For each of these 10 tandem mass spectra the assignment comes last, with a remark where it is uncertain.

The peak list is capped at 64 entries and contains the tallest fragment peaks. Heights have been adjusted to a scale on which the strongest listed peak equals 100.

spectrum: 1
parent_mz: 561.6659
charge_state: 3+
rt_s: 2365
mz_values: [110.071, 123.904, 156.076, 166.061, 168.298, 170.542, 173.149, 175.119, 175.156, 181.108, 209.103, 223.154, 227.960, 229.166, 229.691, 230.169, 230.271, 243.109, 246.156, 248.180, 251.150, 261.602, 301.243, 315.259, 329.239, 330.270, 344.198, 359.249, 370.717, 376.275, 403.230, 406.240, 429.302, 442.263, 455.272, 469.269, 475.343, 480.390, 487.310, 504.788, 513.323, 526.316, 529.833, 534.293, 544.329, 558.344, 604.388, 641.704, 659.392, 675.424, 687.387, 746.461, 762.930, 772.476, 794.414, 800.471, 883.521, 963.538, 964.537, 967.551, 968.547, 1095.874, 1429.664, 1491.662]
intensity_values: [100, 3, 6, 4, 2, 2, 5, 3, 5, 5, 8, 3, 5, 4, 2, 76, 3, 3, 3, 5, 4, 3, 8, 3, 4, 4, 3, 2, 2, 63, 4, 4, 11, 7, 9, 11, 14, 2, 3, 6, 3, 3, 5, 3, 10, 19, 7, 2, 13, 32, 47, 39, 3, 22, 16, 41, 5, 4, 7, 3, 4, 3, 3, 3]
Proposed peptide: K[+229.1629]AEELHAAEVK[+229.1629] - more likely than not, 80%; [+229.1629]-KAEELHAAEVK[+229.1629] - less likely, 15%
Peak assignments, assuming the first:
imm(H)	110.071
internal-HA-CO	181.108
internal-HA	209.103
internal-LH-CO	223.154
whole tag	230.169
internal-LH	251.150
a1	330.270
b4++	344.198
y1-NH3	359.249
y1	376.275
b2	429.302
y6++	442.263
b6++	469.269
y2	475.343
b7++	504.788
b3	558.344
y3	604.388
a4	659.392
y4	675.424
b4	687.387
y5	746.461
a5	772.476
b5	800.471
y6	883.521

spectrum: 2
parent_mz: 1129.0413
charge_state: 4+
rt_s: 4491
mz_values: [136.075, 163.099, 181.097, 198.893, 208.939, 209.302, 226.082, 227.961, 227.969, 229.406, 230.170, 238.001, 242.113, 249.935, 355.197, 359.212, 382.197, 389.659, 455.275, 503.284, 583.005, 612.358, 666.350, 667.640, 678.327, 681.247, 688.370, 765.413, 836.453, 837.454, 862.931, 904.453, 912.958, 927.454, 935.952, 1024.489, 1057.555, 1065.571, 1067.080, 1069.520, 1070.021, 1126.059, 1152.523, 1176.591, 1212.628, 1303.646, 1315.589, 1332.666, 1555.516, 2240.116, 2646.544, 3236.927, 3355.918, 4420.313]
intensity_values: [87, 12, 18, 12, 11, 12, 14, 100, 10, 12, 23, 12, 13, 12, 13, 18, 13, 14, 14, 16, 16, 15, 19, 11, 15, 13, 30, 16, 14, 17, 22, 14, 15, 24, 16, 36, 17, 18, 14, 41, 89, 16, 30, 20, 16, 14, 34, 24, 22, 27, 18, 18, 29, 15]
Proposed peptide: [+229.1629]-EISEYGDEYYQNQGPSAVLPTAPSPYQSYFASEPSRPR via the M+3 peak - about even, 55%
Peak assignments:
imm(Y)	136.075
whole tag	230.170
internal-GPS	242.113
internal-PSAV	355.197
b1	359.212
y5	612.358
b4	688.370
y19++	1069.520
y19++ isotope	1070.021
y20++	1126.059
b8	1152.523
b9	1315.589

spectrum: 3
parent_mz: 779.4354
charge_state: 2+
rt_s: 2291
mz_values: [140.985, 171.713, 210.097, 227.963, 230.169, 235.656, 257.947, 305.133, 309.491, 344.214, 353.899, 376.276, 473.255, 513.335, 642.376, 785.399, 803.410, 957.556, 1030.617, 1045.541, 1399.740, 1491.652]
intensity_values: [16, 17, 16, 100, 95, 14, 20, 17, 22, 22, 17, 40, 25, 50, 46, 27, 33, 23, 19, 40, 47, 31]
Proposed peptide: [+229.1629]-NQ[+0.9840]QTTIEHK[+229.1629] - highly likely, 95%
Modifications: a TMT 6/10/11-plex tag on the N-terminus, deamidation on Q2 and a TMT 6/10/11-plex tag on K9; Molecular formula: C61[13C]8H114N16[15N]2O22; Theoretical neutral mass: 1556.8564 Da; Backbone bonds with an ion: 7 of 8; Residues the ladder does not order: none
Peak assignments:
whole tag	230.169
b1	344.214
y1	376.276
b2	473.255
y2	513.335
y3	642.376
b5-H2O	785.399
b5	803.410
y6	957.556
b7	1045.541

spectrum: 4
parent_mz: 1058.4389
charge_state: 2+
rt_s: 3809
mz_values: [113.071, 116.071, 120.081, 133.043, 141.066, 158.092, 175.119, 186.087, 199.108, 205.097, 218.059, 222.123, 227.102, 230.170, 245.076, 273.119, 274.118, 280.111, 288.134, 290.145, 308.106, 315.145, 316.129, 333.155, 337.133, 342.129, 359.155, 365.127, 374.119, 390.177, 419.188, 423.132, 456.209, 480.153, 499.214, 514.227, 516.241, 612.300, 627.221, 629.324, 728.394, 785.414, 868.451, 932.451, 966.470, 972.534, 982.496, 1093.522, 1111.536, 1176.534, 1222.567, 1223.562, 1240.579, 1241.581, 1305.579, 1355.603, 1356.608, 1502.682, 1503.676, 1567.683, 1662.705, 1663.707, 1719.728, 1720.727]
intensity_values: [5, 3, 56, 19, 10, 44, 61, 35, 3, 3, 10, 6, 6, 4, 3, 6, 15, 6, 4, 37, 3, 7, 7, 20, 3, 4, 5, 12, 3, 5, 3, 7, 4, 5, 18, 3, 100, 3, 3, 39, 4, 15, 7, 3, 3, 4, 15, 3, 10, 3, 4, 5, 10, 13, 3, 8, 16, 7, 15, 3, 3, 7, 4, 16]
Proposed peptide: NAFGC[+57.0215]FDEENM[+15.9949]GVLPEDR - almost certain, 99%
Modifications: carbamidomethylation on C5 and oxidation on M11; Molecular formula: C88H130N24O33S2; Theoretical neutral mass: 2114.8674 Da; Backbone bonds with an ion: 11 of 17; Source protein: Myosin regulatory light chain sqh (sqh, P40423); Species: Drosophila melanogaster; Residues the ladder does not order: N1-A2, C5-N10
Peak assignments:
imm(F)	120.081
imm(C(cam))	133.043
a2	158.092
y1	175.119
b2	186.087
internal-PE-CO	199.108
internal-FG	205.097
internal-GC[+57.0215]	218.059
internal-PE	227.102
internal-DE	245.076
y2-NH3	273.119
internal-C[+57.0215]F-CO	280.111
y2	290.145
internal-C[+57.0215]F	308.106
b3-H2O	315.145
b3-NH3	316.129
b3	333.155
internal-PED	342.129
internal-FGC[+57.0215]	365.127
internal-DEE	374.119
b4	390.177
y3	419.188
internal-C[+57.0215]FD	423.132
internal-GC[+57.0215]FD	480.153
y4-NH3	499.214
y4	516.241
y5-NH3	612.300
y5	629.324
y6	728.394
y7	785.414
y8-CH4SO	868.451
y8	932.451
y9-CH4SO	982.496
y10-CH4SO	1111.536
y11-CH4SO	1240.579
y11-CH4SO isotope	1241.581
y12-CH4SO	1355.603
y13-CH4SO	1502.682
y14-CH4SO	1662.705
y15-CH4SO	1719.728

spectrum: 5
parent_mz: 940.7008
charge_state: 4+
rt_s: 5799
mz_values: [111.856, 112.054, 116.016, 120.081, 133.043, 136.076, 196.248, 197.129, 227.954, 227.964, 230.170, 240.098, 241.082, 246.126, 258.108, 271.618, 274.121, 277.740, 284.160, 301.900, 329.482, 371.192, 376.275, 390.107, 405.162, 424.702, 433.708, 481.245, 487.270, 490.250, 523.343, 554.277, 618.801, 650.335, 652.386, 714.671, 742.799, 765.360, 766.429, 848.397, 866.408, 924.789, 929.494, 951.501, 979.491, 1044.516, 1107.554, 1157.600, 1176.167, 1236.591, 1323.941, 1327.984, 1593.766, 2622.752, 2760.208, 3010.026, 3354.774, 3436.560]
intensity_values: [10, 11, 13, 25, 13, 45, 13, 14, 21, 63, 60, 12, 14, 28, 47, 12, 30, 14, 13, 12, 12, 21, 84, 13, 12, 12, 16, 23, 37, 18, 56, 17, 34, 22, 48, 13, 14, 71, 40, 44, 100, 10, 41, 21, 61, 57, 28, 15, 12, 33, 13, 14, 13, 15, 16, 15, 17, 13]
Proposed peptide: [+229.1629]-AADYDTLQELSTIC[+57.0215]IMC[+57.0215]NDSAIDYNEFK[+229.1629] via the M+1 peak - highly likely, 95%
Modifications: a TMT 6/10/11-plex tag on the N-terminus, carbamidomethylation on C14, carbamidomethylation on C17 and a TMT 6/10/11-plex tag on K28; Molecular formula: C156[13C]8H254N36[15N]2O56S3; Theoretical neutral mass: 3757.7567 Da; Backbone bonds with an ion: 14 of 27; Source protein: Calcium-transporting ATPase sarcoplasmic/endoplasmic reticulum type (SERCA, P22700); Species: Drosophila melanogaster; Residues the ladder does not order: A1-D3, L10-A21
Peak assignments:
imm(F)	120.081
imm(C(cam))	133.043
imm(Y)	136.076
whole tag	230.170
internal-QE-H2O	240.098
internal-IC[+57.0215]-CO	246.126
internal-QE	258.108
internal-IC[+57.0215]	274.121
internal-LQE	371.192
y1	376.275
internal-C[+57.0215]ND	390.107
internal-C[+57.0215]IM	405.162
b3	487.270
y2	523.343
b4	650.335
y3	652.386
b5	765.360
y4	766.429
b6-H2O	848.397
b6	866.408
y5	929.494
a7	951.501
b7	979.491
y6	1044.516
b8	1107.554
y7	1157.600
b9	1236.591

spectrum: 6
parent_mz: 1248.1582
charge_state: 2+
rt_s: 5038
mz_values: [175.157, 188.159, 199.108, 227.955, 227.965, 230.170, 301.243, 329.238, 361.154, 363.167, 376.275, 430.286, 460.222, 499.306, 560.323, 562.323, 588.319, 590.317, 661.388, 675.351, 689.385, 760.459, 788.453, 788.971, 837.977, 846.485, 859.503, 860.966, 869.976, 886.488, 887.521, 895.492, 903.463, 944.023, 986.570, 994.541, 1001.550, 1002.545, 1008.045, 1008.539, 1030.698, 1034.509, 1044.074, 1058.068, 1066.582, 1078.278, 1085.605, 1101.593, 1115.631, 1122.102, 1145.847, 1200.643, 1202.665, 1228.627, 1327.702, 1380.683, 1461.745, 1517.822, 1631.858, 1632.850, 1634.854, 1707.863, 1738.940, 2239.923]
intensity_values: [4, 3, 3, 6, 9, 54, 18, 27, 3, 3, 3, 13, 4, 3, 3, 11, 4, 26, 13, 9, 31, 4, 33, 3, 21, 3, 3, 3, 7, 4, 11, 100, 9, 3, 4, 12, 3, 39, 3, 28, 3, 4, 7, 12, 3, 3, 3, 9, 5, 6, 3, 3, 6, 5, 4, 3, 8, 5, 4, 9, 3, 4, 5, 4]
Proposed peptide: [+229.1629]-VTC[+57.0215]VVVDISK[+229.1629]DDPEVQFS - almost certain, 99%
Modifications: a TMT 6/10/11-plex tag on the N-terminus, carbamidomethylation on C3 and a TMT 6/10/11-plex tag on K10; Molecular formula: C104[13C]8H181N23[15N]2O36S; Theoretical neutral mass: 2494.3031 Da; Backbone bonds with an ion: 15 of 17; Residues the ladder does not order: K10-D11, F17-S18
Peak assignments:
whole tag	230.170
a1	301.243
b1	329.238
internal-TC[+57.0215]V	361.154
y3-H2O	363.167
b2	430.286
internal-TC[+57.0215]VV	460.222
internal-SK[+229.1629]D	560.323
a3	562.323
internal-K[+229.1629]DD	588.319
b3	590.317
a4	661.388
internal-SK[+229.1629]DD	675.351
b4	689.385
a5	760.459
b5	788.453
b11++	837.977
b12-H2O++	886.488
b6	887.521
b12++	895.492
b13++	944.023
b7	1002.545
b14++	1008.539
b15++	1058.068
b8	1115.631
b16++	1122.102
b9	1202.665
y10	1380.683
y13	1707.863

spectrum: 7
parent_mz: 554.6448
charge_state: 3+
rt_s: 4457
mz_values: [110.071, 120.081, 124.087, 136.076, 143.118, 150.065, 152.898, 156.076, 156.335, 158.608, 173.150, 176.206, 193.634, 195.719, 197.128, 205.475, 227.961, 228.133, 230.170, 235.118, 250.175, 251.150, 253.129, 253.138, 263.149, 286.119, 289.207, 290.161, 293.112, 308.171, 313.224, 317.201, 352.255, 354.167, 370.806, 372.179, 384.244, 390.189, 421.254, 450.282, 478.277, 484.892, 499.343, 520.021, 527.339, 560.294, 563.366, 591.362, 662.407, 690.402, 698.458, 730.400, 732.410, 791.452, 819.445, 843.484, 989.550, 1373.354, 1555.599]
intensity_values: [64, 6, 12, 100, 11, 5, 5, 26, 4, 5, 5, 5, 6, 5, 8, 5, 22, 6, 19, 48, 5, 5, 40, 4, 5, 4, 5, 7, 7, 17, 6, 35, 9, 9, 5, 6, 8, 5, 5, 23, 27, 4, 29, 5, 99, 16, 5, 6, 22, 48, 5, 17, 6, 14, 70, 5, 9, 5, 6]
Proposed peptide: [+229.1629]-SPIYELGLGLHPH - almost certain, 99%
Modifications: a TMT 6/10/11-plex tag on the N-terminus; Molecular formula: C75[13C]4H121N18[15N]O20; Theoretical neutral mass: 1660.9140 Da; Backbone bonds with an ion: 10 of 12; Source protein: Heat shock protein 26 (Hsp26, P02517); Species: Drosophila melanogaster; Residues the ladder does not order: P2-I3, G9-L10
Peak assignments:
imm(H)	110.071
imm(Y)	136.076
y1	156.076
internal-GLG	228.133
whole tag	230.170
y2-H2O	235.118
internal-LH	251.150
y2	253.129
a1	289.207
internal-YE	293.112
internal-GLH	308.171
b1	317.201
y3-H2O	372.179
y3	390.189
internal-LGLH	421.254
a3	499.343
b3	527.339
y5	560.294
a4	662.407
b4	690.402
y7	730.400
a5	791.452
b5	819.445
y8	843.484
b7	989.550

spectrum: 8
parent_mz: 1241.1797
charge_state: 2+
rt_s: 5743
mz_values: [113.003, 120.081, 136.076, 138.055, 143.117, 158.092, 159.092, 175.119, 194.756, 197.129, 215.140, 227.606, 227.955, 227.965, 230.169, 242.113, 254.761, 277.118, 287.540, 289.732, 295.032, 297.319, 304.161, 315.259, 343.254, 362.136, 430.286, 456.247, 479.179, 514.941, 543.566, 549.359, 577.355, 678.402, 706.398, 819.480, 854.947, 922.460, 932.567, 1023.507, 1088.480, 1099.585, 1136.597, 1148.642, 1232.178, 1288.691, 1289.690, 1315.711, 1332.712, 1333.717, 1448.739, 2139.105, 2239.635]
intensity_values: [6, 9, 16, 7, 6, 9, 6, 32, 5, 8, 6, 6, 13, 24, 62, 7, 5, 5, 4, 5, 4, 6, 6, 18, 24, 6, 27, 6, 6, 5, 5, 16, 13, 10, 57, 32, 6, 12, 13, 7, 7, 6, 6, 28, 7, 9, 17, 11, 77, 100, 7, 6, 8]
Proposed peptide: [+229.1629]-ISFEILTDPVITPSGITYER via the M+1 peak - almost certain, 99%
Modifications: a TMT 6/10/11-plex tag on the N-terminus; Molecular formula: C111[13C]4H183N24[15N]O35; Theoretical neutral mass: 2479.3413 Da; Backbone bonds with an ion: 12 of 19; Source protein: E3 ubiquitin-protein ligase CHIP (STUB1, Q9XYW6); Species: Drosophila melanogaster; Residues the ladder does not order: T7-D8, P9-V10, P13-Y18
Peak assignments:
imm(F)	120.081
imm(Y)	136.076
y1-NH3	158.092
y1	175.119
internal-PV	197.129
internal-LT	215.140
whole tag	230.169
internal-PSG	242.113
internal-FE	277.118
y2	304.161
a1	315.259
b1	343.254
b2	430.286
internal-PSGIT	456.247
a3	549.359
b3	577.355
a4	678.402
b4	706.398
b5	819.480
y8	922.460
b6	932.567
y9	1023.507
y10	1136.597
b8	1148.642
y12	1332.712
y12 isotope	1333.717

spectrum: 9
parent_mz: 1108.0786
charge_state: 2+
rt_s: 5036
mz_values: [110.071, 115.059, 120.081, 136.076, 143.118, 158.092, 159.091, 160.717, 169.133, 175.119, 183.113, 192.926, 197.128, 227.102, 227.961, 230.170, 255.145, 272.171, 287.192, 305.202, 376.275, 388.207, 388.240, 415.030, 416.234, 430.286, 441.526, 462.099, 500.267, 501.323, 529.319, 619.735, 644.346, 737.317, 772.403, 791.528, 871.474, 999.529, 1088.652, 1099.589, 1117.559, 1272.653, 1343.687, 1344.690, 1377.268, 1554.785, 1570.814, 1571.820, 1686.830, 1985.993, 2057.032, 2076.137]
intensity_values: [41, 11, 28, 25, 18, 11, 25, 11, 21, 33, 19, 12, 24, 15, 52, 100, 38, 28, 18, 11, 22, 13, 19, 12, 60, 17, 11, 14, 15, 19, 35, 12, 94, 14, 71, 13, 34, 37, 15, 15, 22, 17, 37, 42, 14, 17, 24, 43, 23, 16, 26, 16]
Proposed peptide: [+229.1629]-GEIDQVAGVVNMSWVQPR via the M+1 peak - more likely than not, 65%; [+229.1629]-GEIDQVAGVVNMSWVQ[+0.9840]PR - less likely, 35%
Peak assignments, assuming the first:
y1-NH3	158.092
imm(W)	159.091
y1	175.119
whole tag	230.170
y2-NH3	255.145
y2	272.171
b1	287.192
a2	388.240
b2	416.234
a3	501.323
b3	529.319
b4	644.346
b5	772.403
b6	871.474
b8	999.529
y11	1272.653
y12	1343.687
y12 isotope	1344.690
y14	1570.814
y14 isotope	1571.820

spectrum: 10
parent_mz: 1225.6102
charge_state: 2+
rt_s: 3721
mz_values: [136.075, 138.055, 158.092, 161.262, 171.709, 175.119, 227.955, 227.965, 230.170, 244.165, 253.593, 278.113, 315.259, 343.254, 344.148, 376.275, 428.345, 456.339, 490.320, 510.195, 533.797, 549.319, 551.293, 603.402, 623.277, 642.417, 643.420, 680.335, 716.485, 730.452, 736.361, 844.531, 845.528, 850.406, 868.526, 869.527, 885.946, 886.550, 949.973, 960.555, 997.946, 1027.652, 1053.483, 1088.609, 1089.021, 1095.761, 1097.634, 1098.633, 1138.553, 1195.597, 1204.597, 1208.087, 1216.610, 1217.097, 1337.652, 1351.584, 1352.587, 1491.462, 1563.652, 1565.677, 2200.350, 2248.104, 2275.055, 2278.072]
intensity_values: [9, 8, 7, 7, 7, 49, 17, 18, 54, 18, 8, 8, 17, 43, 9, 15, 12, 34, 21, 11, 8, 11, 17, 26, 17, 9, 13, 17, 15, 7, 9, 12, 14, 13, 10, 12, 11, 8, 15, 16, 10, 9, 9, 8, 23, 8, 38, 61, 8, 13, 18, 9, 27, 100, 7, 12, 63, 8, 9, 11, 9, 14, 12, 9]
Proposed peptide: [+229.1629]-LIWSRPDGNENQEEYNVR via the M+2 peak - highly likely, 90%
Modifications: a TMT 6/10/11-plex tag on the N-terminus; Molecular formula: C103[13C]4H163N30[15N]O35; Theoretical neutral mass: 2447.2032 Da; Backbone bonds with an ion: 8 of 17; Source protein: Terribly reduced optic lobes, isoform BD (trol, A0ACD4DAU3); Species: Drosophila melanogaster; Residues the ladder does not order: S4-R5, P6-D7, G8-E13, Y15-V17
Peak assignments:
imm(Y)	136.075
y1-NH3	158.092
y1	175.119
whole tag	230.170
a1	315.259
b1	343.254
a2	428.345
b2	456.339
y4	551.293
b3	642.417
b3 isotope	643.420
y5	680.335
b5-NH3	868.526
b5-NH3 isotope	869.527
y17++	1053.483
b7	1097.634
b7 isotope	1098.633
y11	1351.584
y11 isotope	1352.587
y13	1563.652

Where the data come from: The sample was taken from Drosophila melanogaster. Proteins were digested with trypsin. Fragmentation by HCD; spectra measured on Orbitrap Fusion.